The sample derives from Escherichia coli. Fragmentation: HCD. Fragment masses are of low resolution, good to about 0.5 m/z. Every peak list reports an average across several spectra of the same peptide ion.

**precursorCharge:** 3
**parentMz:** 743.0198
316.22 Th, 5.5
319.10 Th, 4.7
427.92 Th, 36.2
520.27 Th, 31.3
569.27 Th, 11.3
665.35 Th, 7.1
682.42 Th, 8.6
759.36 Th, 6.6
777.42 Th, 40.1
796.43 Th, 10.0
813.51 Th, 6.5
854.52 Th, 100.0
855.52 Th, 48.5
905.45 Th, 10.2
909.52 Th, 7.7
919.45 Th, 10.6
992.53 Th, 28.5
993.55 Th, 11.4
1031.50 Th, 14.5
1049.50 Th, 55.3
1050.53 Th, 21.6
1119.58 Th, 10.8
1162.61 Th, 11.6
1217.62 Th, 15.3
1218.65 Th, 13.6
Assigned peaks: 520.27 [y5], 777.42 [y8], 905.45 [y9], 992.53 [y10], 1049.50 [y11], 1162.61 [y12], 854.52 [b16 2+], 759.36 [y8-H2O], 1031.50 [y11-H2O], 1217.62 [b11-H2O], 993.55 [y10 iso1], 1050.53 [y11 iso1], 1218.65 [b11-H2O iso1]
ID: TVFEWVTN[Deamidated]SLGSQGTVC[Carbamidomethyl]AGGR
Confidence: 90%
Formula: C95H147N27O33S | Calculated mass: 2226.0375 Da | Backbone bonds with an ion: 6 of 20 | Protein's organism: Escherichia coli | Order taken from the database: T1-S9, G14-V16, C17-R21